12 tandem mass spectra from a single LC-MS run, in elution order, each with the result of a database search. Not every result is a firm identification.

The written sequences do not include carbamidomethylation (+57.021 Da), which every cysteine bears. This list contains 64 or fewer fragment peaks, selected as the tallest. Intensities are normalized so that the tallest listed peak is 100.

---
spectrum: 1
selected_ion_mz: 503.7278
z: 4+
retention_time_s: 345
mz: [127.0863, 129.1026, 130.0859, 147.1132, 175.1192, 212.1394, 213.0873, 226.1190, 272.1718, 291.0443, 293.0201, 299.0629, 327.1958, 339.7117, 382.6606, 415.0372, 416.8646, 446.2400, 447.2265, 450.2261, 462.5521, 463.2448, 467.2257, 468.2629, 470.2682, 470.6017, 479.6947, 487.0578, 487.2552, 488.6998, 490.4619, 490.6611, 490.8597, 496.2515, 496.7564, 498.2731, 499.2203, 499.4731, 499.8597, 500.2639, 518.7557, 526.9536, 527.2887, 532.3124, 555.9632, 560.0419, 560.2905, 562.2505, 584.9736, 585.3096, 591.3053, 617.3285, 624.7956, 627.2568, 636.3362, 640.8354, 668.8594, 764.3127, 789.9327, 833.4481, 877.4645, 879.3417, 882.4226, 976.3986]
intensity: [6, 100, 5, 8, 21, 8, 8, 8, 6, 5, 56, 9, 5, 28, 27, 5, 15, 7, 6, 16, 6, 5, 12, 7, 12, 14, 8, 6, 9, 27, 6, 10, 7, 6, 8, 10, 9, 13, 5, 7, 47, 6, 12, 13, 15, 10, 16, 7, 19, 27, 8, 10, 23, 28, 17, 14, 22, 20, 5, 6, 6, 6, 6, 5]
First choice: GRRENQTGHPDHCYER
Estimated confidence: 90%
PTMs: only the fixed ones
Molecular formula: C80H122N32O28S
Calculated mass: 2010.8827 Da
Precursor error: -0.3 ppm
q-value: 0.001
Organism: Mus musculus
Ions assigned:
175.1192 y_1
382.6606 y_5^2+
416.8646 b_11^3+
450.2261 b_8^2+
462.5521 b_12^3+
467.2257 y_3
479.6947 y_7-18^2+
488.6998 y_7^2+
499.2203 precursor-18^4+
499.4731 precursor-17^4+
518.7557 b_9^2+
624.7956 b_11^2+
627.2568 y_4
764.3127 y_5
879.3417 y_6
882.4226 b_8-17
976.3986 y_7

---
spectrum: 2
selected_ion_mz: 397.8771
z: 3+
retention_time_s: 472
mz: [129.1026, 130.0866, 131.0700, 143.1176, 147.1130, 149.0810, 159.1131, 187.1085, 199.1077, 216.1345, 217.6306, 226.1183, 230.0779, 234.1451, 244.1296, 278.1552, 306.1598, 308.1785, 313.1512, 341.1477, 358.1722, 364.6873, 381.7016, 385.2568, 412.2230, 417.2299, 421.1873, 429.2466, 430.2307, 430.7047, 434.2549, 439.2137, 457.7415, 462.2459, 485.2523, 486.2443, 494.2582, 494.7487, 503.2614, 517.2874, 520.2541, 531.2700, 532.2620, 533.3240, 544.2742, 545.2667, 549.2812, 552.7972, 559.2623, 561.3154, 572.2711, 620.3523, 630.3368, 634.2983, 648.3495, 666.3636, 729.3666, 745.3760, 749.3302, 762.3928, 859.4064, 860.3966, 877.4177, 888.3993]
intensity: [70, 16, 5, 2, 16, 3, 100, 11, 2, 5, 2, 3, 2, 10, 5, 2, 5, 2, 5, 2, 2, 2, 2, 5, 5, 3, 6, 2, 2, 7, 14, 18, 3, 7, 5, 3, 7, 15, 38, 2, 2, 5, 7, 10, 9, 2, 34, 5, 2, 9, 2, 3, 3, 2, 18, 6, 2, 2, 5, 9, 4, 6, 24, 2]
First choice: SVKDNVDRMK
Estimated confidence: 99%
PTMs: none
Molecular formula: C48H86N16O17S
Calculated mass: 1190.6078 Da
Precursor error: +1.4 ppm
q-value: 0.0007
Organism: Mus musculus
Ions assigned:
129.1026 y_1-18
130.0866 y_1-17
147.1130 y_1
159.1131 a_2
187.1085 b_2
216.1345 KD-28 internal
217.6306 y_3^2+
230.0779 DN internal
244.1296 KD internal
278.1552 y_2
358.1722 KDN internal
381.7016 y_6^2+
412.2230 b_4-18
417.2299 y_3-17
430.2307 b_4
430.7047 y_7-17^2+
434.2549 y_3
439.2137 y_7^2+
457.7415 b_8^2+
494.2582 y_8-18^2+
494.7487 y_8-17^2+
503.2614 y_8^2+
531.2700 y_4-18
532.2620 y_4-17
544.2742 b_5
549.2812 y_4
552.7972 y_9^2+
630.3368 y_5-18
648.3495 y_5
762.3928 y_6
859.4064 y_7-18
860.3966 y_7-17
877.4177 y_7

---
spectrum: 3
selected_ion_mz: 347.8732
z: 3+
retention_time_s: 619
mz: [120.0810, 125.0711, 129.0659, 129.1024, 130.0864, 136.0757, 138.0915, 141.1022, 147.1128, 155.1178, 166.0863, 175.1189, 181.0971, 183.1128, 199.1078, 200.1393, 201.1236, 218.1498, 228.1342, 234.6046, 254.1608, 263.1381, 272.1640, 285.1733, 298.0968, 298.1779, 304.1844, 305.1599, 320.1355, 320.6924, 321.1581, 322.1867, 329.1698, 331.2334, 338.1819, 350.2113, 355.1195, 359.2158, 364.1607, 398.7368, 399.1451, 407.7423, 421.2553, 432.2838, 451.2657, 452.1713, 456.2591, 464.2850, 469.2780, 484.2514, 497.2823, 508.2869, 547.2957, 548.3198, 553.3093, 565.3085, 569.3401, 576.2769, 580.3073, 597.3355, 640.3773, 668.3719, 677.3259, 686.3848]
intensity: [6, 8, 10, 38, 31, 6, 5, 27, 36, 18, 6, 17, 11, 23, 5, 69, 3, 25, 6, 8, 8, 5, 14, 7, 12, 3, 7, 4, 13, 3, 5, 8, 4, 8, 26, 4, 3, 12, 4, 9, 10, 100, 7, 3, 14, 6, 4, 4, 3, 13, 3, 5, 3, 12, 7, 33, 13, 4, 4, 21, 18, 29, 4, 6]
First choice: NLPRETLAK
Estimated confidence: 99%
PTMs: none
Molecular formula: C45H80N14O14
Calculated mass: 1040.5978 Da
Precursor error: -0.1 ppm
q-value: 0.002
Organism: Mus musculus
Ions assigned:
129.1024 y_1-18
130.0864 y_1-17
147.1128 y_1
200.1393 a_2
201.1236 y_2-17
218.1498 y_2
228.1342 b_2
272.1640 y_5-18^2+
331.2334 y_3
350.2113 y_6-18^2+
359.2158 y_6^2+
398.7368 y_7-18^2+
407.7423 y_7^2+
432.2838 y_4
464.2850 y_8^2+
484.2514 PRET internal
597.3355 PRETL internal
668.3719 PRETLA internal

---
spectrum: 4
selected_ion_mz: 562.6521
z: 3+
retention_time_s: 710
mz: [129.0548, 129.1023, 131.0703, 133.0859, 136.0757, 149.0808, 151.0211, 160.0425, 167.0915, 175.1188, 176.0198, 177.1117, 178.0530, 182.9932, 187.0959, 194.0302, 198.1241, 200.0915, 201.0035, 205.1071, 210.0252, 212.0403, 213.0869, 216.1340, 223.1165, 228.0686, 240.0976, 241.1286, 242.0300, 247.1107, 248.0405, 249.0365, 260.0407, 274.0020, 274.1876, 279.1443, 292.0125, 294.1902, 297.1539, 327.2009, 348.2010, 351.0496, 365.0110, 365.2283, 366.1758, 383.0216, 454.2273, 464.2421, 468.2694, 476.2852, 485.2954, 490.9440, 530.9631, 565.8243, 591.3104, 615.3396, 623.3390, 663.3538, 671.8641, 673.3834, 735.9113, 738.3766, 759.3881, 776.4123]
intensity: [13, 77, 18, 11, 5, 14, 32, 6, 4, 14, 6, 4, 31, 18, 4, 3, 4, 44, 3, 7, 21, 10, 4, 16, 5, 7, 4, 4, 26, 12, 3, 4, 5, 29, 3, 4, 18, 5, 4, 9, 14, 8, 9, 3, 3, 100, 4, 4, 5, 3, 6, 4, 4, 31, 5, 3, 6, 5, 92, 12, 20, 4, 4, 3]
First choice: SKKPDLQIYQPGRR
Estimated confidence: 99%
PTMs: none
Molecular formula: C74H124N24O21
Calculated mass: 1684.9373 Da
Precursor error: -1.7 ppm
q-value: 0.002
Organism: Mus musculus
Ions assigned:
136.0757 Y immonium
175.1188 y_1
198.1241 b_2-18
216.1340 b_2
327.2009 b_3-17
454.2273 PDLQ internal
468.2694 y_4-17
485.2954 y_4
490.9440 y_12^3+
565.8243 y_9^2+
623.3390 y_10^2+
663.3538 y_11-17^2+
671.8641 y_11^2+
735.9113 y_12^2+
759.3881 y_6-17
776.4123 y_6

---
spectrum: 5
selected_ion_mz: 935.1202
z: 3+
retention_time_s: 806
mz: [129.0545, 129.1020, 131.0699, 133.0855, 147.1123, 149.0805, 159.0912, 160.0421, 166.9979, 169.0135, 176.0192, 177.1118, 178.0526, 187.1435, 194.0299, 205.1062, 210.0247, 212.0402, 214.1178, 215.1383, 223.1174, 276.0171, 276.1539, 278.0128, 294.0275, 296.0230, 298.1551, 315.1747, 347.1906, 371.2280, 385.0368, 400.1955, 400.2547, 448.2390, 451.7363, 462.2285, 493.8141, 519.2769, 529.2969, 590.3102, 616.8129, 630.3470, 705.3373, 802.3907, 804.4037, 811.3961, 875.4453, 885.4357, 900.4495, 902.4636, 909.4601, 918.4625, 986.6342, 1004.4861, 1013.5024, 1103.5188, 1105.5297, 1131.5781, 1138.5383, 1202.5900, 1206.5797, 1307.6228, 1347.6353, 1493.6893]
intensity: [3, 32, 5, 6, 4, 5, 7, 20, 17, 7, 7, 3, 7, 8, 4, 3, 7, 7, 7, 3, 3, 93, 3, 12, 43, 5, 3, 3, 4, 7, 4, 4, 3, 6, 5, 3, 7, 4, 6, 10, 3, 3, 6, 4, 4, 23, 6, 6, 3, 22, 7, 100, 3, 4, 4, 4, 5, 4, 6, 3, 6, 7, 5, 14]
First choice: VNWKADGNSVTQGVDTTQPSKQSNNK
Estimated confidence: 90%
PTMs: none
Molecular formula: C116H187N37O44
Calculated mass: 2802.3533 Da
Precursor error: -5.2 ppm
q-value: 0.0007
Ions assigned:
129.1020 y_1-18
147.1123 y_1
159.0912 W immonium
214.1178 b_2
400.1955 b_3
451.7363 y_8^2+
462.2285 y_4
616.8129 y_11^2+
902.4636 y_8
1013.5024 y_9-17
1131.5781 y_10
1138.5383 y_22^2+
1202.5900 y_23^2+
1206.5797 b_23-17^2+
1347.6353 y_12

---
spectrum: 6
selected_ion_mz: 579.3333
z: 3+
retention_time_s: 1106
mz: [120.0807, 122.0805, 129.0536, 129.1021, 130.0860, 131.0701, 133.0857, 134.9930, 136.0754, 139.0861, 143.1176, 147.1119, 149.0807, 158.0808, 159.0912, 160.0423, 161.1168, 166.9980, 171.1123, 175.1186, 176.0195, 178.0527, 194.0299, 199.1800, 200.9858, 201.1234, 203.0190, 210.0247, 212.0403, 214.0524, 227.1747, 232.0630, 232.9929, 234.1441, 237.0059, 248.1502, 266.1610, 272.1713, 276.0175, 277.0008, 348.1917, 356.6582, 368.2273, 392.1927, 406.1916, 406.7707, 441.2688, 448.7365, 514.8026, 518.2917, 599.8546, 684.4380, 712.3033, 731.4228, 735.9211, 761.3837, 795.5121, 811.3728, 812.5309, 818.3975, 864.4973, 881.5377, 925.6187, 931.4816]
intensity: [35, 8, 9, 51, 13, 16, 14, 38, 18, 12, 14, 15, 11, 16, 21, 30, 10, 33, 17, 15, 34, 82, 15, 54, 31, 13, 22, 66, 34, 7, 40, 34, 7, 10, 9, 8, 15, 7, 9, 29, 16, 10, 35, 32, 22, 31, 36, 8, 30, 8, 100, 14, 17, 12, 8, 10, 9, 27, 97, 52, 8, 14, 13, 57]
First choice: HKMGEEVIPLRVLSK
Estimated confidence: 90%
PTMs: none
Molecular formula: C77H134N22O21S
Calculated mass: 1734.9815 Da
Precursor error: -2.0 ppm
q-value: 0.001
Organism: Mus musculus
Ions assigned:
129.1021 y_1-18
130.0860 y_1-17
147.1119 y_1
234.1441 y_2
248.1502 b_2-18
266.1610 b_2
356.6582 b_6^2+
406.1916 b_7^2+
406.7707 y_7^2+
712.3033 b_6
735.9211 y_13^2+
795.5121 y_7-17
811.3728 b_7
812.5309 y_7
925.6187 y_8

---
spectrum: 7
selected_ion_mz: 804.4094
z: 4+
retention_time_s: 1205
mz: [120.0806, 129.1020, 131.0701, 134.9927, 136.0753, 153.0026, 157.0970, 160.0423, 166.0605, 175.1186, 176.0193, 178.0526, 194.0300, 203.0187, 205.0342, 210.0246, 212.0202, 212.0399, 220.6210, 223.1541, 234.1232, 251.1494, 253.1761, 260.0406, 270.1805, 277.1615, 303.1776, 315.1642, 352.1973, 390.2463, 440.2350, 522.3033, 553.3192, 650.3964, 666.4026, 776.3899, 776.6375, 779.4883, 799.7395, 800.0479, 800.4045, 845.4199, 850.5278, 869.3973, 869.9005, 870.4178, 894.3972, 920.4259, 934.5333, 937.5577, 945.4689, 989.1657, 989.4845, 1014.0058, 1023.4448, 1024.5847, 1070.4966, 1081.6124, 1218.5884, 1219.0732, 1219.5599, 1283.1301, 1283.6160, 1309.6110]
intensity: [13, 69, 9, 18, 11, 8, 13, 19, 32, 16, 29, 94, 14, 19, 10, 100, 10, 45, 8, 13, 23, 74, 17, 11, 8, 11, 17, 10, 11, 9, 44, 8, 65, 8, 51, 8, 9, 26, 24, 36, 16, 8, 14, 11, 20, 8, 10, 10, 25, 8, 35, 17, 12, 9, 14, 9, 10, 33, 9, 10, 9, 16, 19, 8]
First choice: IHTGLKPYECEECGKAFIGSSALIIHQR
Estimated confidence: 99%
PTMs: only the fixed ones
Molecular formula: C141H224N40O42S2
Calculated mass: 3213.6063 Da
Precursor error: +0.7 ppm
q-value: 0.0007
Organism: Mus musculus
Ions assigned:
120.0806 F immonium
136.0753 Y immonium
175.1186 y_1
220.6210 y_3^2+
223.1541 a_2
251.1494 b_2
277.1615 y_4^2+
303.1776 y_2
352.1973 b_3
390.2463 y_6^2+
440.2350 y_3
522.3033 b_5
553.3192 y_4
650.3964 b_6
666.4026 y_5
779.4883 y_6
850.5278 y_7
937.5577 y_8
1024.5847 y_9
1081.6124 y_10

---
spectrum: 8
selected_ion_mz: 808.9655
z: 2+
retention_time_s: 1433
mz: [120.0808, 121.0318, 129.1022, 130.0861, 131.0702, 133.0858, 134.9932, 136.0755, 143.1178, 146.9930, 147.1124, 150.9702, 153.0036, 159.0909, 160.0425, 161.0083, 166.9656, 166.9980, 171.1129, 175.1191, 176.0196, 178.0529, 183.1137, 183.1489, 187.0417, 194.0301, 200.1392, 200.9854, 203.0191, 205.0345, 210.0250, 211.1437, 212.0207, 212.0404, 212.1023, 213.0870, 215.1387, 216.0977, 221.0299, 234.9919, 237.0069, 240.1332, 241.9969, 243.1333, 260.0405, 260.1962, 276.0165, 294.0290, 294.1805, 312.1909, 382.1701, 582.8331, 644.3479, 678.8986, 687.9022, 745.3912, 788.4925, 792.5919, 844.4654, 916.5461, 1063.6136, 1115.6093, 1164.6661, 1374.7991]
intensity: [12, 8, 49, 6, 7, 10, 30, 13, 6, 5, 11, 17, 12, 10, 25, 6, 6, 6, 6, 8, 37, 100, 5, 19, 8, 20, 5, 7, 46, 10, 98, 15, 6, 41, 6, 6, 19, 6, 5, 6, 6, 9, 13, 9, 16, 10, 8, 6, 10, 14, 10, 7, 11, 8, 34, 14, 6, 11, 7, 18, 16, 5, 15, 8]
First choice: EIPLTFGAGTKLEIK
Estimated confidence: 80%
Runners-up: ELPLTFGAGTKLELK [20%]
The I/L forms fit the peaks equally well.
Ions assigned (best match):
120.0808 F immonium
129.1022 y_1-18
130.0861 y_1-17
147.1124 y_1
215.1387 a_2
243.1333 b_2
260.1962 y_2
312.1909 a_3
582.8331 y_11^2+
678.8986 y_13-18^2+
687.9022 y_13^2+
788.4925 y_7
916.5461 y_9
1063.6136 y_10
1115.6093 b_11
1164.6661 y_11
1374.7991 y_13

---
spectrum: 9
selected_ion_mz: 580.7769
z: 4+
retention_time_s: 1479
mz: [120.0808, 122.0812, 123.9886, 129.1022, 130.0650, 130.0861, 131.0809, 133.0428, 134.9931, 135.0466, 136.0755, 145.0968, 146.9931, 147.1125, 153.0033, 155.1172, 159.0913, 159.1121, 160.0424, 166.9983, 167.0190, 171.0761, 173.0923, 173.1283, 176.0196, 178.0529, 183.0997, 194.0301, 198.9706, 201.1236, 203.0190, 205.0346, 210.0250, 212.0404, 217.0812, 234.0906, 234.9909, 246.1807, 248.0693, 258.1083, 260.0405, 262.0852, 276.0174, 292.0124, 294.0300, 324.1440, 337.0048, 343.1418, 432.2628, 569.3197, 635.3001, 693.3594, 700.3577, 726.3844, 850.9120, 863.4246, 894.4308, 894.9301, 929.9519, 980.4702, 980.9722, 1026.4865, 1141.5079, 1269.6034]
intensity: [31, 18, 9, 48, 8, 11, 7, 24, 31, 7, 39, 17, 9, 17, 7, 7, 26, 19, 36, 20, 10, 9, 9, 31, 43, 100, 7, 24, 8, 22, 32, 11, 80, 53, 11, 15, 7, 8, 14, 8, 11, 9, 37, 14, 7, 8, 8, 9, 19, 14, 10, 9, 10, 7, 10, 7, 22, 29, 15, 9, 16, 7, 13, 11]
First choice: LSCTASGFNIKDYYMHWVK
Estimated confidence: 99%
PTMs: only the fixed ones
Molecular formula: C106H154N26O29S2
Calculated mass: 2319.0816 Da
Precursor error: -1.4 ppm
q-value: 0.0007
Ions assigned:
120.0808 F immonium
129.1022 y_1-18
130.0861 y_1-17
133.0428 C(cam) immonium
136.0755 Y immonium
147.1125 y_1
159.0913 W immonium
173.1283 a_2
201.1236 b_2
246.1807 y_2
343.1418 b_3-18
432.2628 y_3
569.3197 y_4
635.3001 y_9^2+
700.3577 y_5
850.9120 y_13^2+
863.4246 y_6
894.4308 y_14^2+
894.9301 y_14^2+ M+1
929.9519 y_15^2+
980.4702 y_16^2+
980.9722 y_16^2+ M+1
1026.4865 y_7
1141.5079 y_8
1269.6034 y_9

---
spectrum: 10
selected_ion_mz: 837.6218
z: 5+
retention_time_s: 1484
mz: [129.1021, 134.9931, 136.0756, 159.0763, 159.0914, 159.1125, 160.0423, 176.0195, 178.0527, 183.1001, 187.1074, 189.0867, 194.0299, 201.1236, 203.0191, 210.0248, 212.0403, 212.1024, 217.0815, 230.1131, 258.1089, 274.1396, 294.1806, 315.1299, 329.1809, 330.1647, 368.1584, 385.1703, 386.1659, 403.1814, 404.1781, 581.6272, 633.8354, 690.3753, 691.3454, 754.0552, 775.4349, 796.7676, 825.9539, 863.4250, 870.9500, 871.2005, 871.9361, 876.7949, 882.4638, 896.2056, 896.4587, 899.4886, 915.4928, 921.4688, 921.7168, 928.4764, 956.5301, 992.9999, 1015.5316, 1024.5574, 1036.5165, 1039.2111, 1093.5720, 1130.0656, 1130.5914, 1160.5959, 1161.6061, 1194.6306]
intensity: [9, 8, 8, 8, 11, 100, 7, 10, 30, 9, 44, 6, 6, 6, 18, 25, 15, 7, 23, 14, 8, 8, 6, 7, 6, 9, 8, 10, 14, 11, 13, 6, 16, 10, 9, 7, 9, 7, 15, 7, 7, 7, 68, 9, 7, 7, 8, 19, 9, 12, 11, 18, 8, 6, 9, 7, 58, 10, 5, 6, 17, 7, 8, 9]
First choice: SSTGAVTTSNYANWVQEKPDHLFTGLIGGTNNRAPGVPAR
Estimated confidence: 90%
PTMs: none
Molecular formula: C182H283N55O59
Calculated mass: 4183.0835 Da
Precursor error: -2.6 ppm
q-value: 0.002
Ions assigned:
136.0756 Y immonium
159.0914 W immonium
212.1024 TGA-18 internal
230.1131 TGA internal
258.1089 b_3-18
315.1299 b_4-18
329.1809 TGAV internal
386.1659 b_5-18
404.1781 b_5
633.8354 y_13^2+
690.3753 y_14^2+
754.0552 y_22^3+
775.4349 y_16^2+
796.7676 y_23^3+
825.9539 y_17^2+
882.4638 y_25^3+
899.4886 y_18^2+
915.4928 y_26^3+
1015.5316 y_28^3+
1024.5574 y_20^2+
1039.2111 y_29^3+
1093.5720 y_30^3+
1130.5914 y_22^2+
1160.5959 y_32^3+
1194.6306 y_23^2+

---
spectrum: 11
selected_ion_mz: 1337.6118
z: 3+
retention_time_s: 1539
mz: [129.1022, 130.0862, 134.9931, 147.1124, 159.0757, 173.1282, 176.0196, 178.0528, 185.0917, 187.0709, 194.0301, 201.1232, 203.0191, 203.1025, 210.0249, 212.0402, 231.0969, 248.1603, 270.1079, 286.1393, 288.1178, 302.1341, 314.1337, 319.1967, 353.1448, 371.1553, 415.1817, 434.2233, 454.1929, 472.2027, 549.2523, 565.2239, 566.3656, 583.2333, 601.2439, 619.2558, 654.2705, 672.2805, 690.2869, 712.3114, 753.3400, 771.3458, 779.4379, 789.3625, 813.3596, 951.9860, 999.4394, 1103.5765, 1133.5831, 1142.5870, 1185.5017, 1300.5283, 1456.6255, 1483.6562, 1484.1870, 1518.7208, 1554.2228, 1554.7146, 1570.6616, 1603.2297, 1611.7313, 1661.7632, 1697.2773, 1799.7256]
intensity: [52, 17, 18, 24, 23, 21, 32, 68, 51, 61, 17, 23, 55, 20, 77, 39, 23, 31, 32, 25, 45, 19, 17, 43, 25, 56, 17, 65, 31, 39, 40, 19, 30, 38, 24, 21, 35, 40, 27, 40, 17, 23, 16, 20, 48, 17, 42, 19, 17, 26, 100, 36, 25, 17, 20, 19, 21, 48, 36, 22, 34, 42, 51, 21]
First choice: GETTTEAVDAATAEKVFKQYANDNGVDGEWTYDDATK
Estimated confidence: 99%
PTMs: none
Molecular formula: C172H256N44O67
Calculated mass: 4009.7977 Da
Precursor error: +3.9 ppm
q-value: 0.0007
Organism: Streptococcus sp.
Ions assigned:
129.1022 y_1-18
130.0862 y_1-17
147.1124 y_1
159.0757 a_2
185.0917 TT-18 internal
187.0709 b_2
203.1025 TT internal
231.0969 ET internal
248.1603 y_2
270.1079 b_3-18
286.1393 AVD internal
288.1178 b_3
302.1341 TEA internal
319.1967 y_3
371.1553 b_4-18
415.1817 EAVD internal
434.2233 y_4
472.2027 b_5-18
549.2523 y_5
601.2439 b_6-18
619.2558 b_6
672.2805 b_7-18
690.2869 b_7
712.3114 y_6
771.3458 b_8-18
789.3625 b_8
813.3596 y_7
999.4394 y_8
1185.5017 y_10
1300.5283 y_11
1456.6255 y_13
1554.2228 y_28^2+
1554.7146 y_28^2+ M+1
1570.6616 y_14
1611.7313 y_29^2+
1799.7256 y_16

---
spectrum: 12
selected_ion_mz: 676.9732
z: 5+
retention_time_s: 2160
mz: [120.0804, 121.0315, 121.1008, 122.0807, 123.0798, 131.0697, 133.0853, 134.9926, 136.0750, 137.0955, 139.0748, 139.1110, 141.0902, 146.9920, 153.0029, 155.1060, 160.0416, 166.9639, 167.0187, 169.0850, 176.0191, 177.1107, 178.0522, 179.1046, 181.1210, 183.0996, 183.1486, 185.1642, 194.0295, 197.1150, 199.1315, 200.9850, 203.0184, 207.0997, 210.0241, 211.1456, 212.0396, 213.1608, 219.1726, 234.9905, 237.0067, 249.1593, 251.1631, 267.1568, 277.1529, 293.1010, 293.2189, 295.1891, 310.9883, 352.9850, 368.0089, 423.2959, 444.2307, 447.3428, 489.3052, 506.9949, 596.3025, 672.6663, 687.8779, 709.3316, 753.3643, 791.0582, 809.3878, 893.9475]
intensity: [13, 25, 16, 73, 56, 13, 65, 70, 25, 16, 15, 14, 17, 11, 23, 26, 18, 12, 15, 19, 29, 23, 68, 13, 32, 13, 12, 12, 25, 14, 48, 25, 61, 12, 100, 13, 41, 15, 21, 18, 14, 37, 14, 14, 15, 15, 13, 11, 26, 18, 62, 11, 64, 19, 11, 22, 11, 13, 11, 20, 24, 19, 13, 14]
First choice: YILVVPLIVINELDGLAKGQETDHRAGGYAR
Estimated confidence: 60%
Ions assigned:
136.0750 Y immonium
249.1593 a_2
277.1529 b_2
444.2307 y_8^2+
489.3052 b_4
596.3025 y_17^3+
709.3316 y_13^2+
753.3643 y_21^3+
791.0582 y_22^3+
893.9475 y_17^2+

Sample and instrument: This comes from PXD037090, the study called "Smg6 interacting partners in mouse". Sample from Mus musculus. The sample: material: testis lysate; treatment: immunoprecipitation with anti-SMG6. The protease used was trypsin. The measurements used LTQ Orbitrap Elite as the mass spectrometer and HCD for fragmentation.